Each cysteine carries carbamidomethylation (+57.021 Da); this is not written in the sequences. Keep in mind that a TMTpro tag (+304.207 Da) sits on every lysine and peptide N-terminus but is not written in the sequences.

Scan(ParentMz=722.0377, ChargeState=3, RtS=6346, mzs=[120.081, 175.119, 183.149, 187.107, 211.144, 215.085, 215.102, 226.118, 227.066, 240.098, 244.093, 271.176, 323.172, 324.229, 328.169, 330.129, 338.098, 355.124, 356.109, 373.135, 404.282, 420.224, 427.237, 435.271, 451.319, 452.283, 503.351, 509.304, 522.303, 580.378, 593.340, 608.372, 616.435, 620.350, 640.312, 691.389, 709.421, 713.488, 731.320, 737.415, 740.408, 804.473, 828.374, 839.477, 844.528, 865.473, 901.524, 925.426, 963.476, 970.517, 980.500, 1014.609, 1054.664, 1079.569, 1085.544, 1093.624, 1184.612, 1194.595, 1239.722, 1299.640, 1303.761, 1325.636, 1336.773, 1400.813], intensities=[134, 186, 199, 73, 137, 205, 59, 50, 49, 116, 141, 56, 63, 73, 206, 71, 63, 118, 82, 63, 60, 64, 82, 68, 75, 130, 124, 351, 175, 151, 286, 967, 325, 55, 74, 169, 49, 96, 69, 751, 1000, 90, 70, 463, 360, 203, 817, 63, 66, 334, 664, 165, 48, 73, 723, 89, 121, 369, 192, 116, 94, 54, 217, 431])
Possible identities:
1. FGVEQDVDMVFASFIR, probability 99%
Modified residues: only the fixed ones; Elemental formula: C93[13C]7H151N21[15N]2O28S; Mass error: -3.8 ppm; Measured neutral mass: 2163.091 Da
Peak identities: 120.081 (F immonium), 175.119 (y1), 187.107 (internal DV-CO), 215.102 (internal DV), 244.093 (internal QD), 271.176 (y2-NH3), 330.129 (internal DVD), 355.124 (internal EQD-H2O), 373.135 (internal EQD), 435.271 (y3), 452.283 (b1), 509.304 (b2), 522.303 (y4), 580.378 (a3), 593.340 (y5), 608.372 (b3), 709.421 (a4), 737.415 (b4), 740.408 (y6), 839.477 (y7), 865.473 (b5), 963.476 (b6-NH3), 970.517 (y8), 980.500 (b6), 1079.569 (b7), 1085.544 (y9), 1184.612 (y10), 1194.595 (b8), 1299.640 (y11), 1325.636 (b9)

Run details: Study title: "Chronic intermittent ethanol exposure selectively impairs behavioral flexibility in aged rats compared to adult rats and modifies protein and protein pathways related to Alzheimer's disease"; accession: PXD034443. The sample comes from Rattus norvegicus. Sample conditions: material: hippocampus; time: aged (70 weeks old at start); tmt mix: ethanol gavage and water gavage rats; fraction: 5. Protein cleavage by trypsin. For these measurements the instrument was Q Exactive HF.